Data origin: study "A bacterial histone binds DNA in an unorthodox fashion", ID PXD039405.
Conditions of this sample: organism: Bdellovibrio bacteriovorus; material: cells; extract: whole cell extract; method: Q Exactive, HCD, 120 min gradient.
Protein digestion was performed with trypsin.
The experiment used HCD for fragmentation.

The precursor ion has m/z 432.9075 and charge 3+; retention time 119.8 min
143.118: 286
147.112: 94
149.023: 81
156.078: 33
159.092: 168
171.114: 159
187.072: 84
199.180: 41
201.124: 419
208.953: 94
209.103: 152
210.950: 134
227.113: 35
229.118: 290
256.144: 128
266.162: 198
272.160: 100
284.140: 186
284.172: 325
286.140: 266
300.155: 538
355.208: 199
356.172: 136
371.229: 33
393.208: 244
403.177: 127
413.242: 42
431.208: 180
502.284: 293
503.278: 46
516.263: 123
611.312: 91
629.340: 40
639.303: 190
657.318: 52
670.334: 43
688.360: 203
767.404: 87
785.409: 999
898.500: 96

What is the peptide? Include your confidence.
VADLLPWFAHK
Match confidence: high, 99%

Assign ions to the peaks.
143.118 a2 | 147.112 y1 | 159.092 Imm-W | 171.114 b2 | 187.072 internal AD | 201.124 internal DL-CO | 209.103 internal AH | 229.118 internal DL | 256.144 internal PW-CO | 266.162 y2-H2O | 284.140 internal PW | 284.172 y2 | 286.140 b3 | 300.155 internal ADL | 355.208 y3 | 356.172 internal FAH | 393.208 y6 2+ | 413.242 internal ADLL | 431.208 internal PWF | 502.284 y4 | 639.303 internal PWFAH | 688.360 y5 | 785.409 y6 | 898.500 y7

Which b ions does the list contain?
b2 and b3.

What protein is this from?
D-alanyl-D-alanine carboxypeptidase (B9G79_09330, A0A1Z3N8L2, Bdellovibrio bacteriovorus), residues 78 to 88.